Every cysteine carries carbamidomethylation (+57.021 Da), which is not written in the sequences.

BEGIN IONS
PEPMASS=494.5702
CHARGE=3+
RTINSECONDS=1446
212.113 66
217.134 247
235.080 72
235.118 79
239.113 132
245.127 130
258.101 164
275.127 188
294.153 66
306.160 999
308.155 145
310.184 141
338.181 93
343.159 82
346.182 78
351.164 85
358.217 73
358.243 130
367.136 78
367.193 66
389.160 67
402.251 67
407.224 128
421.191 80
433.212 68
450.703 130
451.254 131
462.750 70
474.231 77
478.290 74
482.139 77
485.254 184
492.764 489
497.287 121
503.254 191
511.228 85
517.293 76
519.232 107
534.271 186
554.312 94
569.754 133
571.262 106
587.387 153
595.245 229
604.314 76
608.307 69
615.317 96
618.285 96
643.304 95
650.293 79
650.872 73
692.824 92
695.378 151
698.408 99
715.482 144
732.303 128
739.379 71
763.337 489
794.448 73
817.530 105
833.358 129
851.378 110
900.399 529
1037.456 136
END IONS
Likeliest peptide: PFVTHHNDLDMR
Confidence: 99%
Other candidates: none
Modifications: none
Neutral mass: 1480.689 Da
Peak assignments: 306.16 is y2; 421.19 is y3; 534.27 is y4; 763.34 is y6; 900.40 is y7; 450.70 is y7++; 1037.46 is y8; 519.23 is y8++; 569.75 is y9++; 692.82 is y11++; 245.13 is b2; 217.13 is a2; 338.18 is internal-VTH; 343.16 is internal-NDL; 367.14 is internal-HND; 485.25 is internal-FVTH

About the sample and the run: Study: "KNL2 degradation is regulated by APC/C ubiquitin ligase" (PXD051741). Sample species: Arabidopsis thaliana. Experimental condition: extract: IgG bead affinity purification, in-gel tryptic digest. Digestion of the proteins employed trypsin. Instrument: maXis.